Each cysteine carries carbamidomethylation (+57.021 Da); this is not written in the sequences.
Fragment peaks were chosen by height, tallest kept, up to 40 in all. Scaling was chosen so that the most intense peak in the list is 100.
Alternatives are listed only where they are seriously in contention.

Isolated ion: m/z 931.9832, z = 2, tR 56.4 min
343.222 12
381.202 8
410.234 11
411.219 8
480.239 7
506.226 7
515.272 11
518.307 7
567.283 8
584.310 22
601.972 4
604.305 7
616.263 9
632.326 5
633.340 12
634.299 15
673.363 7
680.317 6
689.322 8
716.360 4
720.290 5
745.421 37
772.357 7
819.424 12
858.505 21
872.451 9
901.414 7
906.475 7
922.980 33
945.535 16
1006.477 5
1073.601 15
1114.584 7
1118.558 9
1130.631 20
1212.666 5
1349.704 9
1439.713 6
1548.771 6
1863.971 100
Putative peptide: QVSLSSMGQSILDLASAR [90%]
Chemical formula: C77H135N23O28S
Calculated mass: 1861.9568 Da
Precursor error: -2.6 ppm
Bond coverage: 7 of 17
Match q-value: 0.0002
From protein: Protein-glutamate methylesterase/protein-glutamine glutaminase 1 (cheB1, O87717)
Organism: Caulobacter vibrioides
Neutral mass: 1861.952 Da
Order taken from the database: Q1-S5, S6-M7, D13-R18
Annotation: y6 = 632.326 | y7 = 745.421 | y8 = 858.505 | y9 = 945.535 | y10 = 1073.601 | y11 = 1130.631 | b5 = 515.272 | b11 = 1118.558 | b4-H2O = 410.234 | b4-NH3 = 411.219 | b6-H2O = 584.310 | b8-H2O = 772.357 | b9-NH3 = 901.414 | p-H2O++ = 922.980

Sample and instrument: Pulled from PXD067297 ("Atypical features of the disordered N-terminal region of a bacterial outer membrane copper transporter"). Taxonomy: Caulobacter vibrioides NA1000. Conditions of this sample: strain: NA1000; medium: PYE. Cleaved with trypsin. Instrument = timsTOF Pro.